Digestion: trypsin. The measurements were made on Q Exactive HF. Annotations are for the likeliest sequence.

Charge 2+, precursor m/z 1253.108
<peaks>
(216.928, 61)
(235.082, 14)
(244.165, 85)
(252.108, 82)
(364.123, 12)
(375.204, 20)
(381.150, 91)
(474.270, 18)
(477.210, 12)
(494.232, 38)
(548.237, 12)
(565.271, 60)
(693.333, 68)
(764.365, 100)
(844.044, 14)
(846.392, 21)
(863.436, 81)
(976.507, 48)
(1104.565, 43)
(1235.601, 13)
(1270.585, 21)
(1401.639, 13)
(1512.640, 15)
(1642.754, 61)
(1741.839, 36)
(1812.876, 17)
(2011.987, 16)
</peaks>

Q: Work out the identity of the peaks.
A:
764.365,b7
381.150,b3
244.165,y2
252.108,b2
863.436,b8
693.333,b6
1642.754,y15
565.271,b5
976.507,b9
1104.565,b10
494.232,b4
1741.839,y16
1270.585,y12
846.392,b8-17
375.204,y3
474.270,y4
1812.876,y17
2011.987,y19
1512.640,y14-17
235.082,b2-17
1235.601,b11
1401.639,y13
364.123,b3-17
477.210,b4-17
548.237,b5-17

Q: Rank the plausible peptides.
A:
1. NHELAQAVIQMGSSSDYTVVMPK (prob. 99%)

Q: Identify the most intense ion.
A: m/z: 764.365 | Ion: b7 | Description: the first 7 residues (NHELAQA), charge 1+

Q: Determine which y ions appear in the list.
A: y2, y3, y4, y12, y13, y15, y16, y17 and y19.